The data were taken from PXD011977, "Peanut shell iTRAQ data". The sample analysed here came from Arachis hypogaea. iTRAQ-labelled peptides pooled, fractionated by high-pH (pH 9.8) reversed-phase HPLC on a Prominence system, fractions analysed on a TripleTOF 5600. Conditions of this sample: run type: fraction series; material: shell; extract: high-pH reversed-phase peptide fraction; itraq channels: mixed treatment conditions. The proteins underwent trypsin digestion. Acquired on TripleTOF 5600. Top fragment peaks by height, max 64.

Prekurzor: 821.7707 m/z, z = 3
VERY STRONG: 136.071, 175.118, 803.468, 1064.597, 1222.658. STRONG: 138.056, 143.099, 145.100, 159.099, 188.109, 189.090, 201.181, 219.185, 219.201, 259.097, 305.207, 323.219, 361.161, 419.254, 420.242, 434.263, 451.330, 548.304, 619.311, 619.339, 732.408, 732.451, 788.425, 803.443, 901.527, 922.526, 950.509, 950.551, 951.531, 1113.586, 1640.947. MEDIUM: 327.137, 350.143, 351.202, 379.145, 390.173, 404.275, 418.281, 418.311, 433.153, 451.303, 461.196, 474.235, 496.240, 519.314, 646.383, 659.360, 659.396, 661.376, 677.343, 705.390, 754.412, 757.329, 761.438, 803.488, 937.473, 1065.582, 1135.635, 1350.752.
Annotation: y(1) at 175.118, b(1) at 419.254, b(2) at 548.304, b(3) at 619.339, y(6) at 659.396, b(4) at 732.408, y(7) at 788.425, b(5) at 803.468, y(8) at 901.527, a(6) at 922.526, b(6) at 950.509, b(7) at 1113.586, y(11) at 1222.658
Sequences that fit:
* [iTRAQ8plex]-NEAIAFYQSAYIENVTGLR (secure, 99%)
Modifications: an iTRAQ 8-plex tag on the N-terminus
Monoisotopic mass: 2462.2748 Da
Precursor mass error: +6.3 ppm
Intensity explained: 29%
Neutral mass: 2462.290 Da